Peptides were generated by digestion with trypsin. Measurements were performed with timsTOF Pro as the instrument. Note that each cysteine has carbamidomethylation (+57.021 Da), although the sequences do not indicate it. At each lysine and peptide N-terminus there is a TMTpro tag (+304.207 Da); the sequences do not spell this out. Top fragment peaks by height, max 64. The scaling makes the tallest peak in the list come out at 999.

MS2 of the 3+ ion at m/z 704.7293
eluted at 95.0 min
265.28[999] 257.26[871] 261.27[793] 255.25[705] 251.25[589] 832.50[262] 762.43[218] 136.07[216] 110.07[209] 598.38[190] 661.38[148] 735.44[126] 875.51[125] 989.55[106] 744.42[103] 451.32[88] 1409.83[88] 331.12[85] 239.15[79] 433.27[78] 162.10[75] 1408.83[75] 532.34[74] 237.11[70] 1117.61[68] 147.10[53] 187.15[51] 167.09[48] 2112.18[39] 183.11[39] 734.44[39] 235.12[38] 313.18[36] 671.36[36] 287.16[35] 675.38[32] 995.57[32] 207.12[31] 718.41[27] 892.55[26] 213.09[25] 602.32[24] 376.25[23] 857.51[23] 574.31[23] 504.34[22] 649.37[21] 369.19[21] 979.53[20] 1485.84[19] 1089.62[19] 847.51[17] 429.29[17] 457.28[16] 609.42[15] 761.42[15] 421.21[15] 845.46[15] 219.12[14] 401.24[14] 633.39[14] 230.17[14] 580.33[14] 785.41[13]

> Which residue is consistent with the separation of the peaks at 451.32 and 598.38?
Gap: 147.06 | Match: phenylalanine (F) | Residue mass: 147.07

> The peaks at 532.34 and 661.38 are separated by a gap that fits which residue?
The difference is 129.04, which corresponds to glutamate (E), residue mass 129.04.

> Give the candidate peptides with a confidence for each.
QVETLNQYPHFK
Certainty: 99%

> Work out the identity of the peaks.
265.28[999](n/a) 257.26[871](n/a) 261.27[793](n/a) 255.25[705](n/a) 251.25[589](n/a) 832.50[262](y4) 762.43[218](b4) 136.07[216](imm(Y)) 110.07[209](imm(H)) 598.38[190](y2) 661.38[148](b3) 735.44[126](y3) 875.51[125](b5) 989.55[106](b6) 744.42[103](b4-H2O) 451.32[88](y1) 1409.83[88](n/a) 331.12[85](n/a) 239.15[79](n/a) 433.27[78](b1) 162.10[75](n/a) 1408.83[75](n/a) 532.34[74](b2) 237.11[70](n/a) 1117.61[68](b7) 147.10[53](n/a) 187.15[51](n/a) 167.09[48](n/a) 2112.18[39](p) 183.11[39](n/a) 734.44[39](a4) 235.12[38](n/a) 313.18[36](n/a) 671.36[36](n/a) 287.16[35](n/a) 675.38[32](n/a) 995.57[32](y5) 207.12[31](n/a) 718.41[27](y3-NH3) 892.55[26](n/a) 213.09[25](n/a) 602.32[24](n/a) 376.25[23](n/a) 857.51[23](b5-H2O) 574.31[23](n/a) 504.34[22](a2) 649.37[21](n/a) 369.19[21](n/a) 979.53[20](n/a) 1485.84[19](n/a) 1089.62[19](a7) 847.51[17](a5) 429.29[17](n/a) 457.28[16](n/a) 609.42[15](n/a) 761.42[15](n/a) 421.21[15](n/a) 845.46[15](n/a) 219.12[14](n/a) 401.24[14](n/a) 633.39[14](a3) 230.17[14](n/a) 580.33[14](n/a) 785.41[13](n/a)

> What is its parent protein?
Epoxide hydrolase (LOC100758590, A0A8C2QP60), residues 106 to 117 (other genes whose proteins hold it: 2).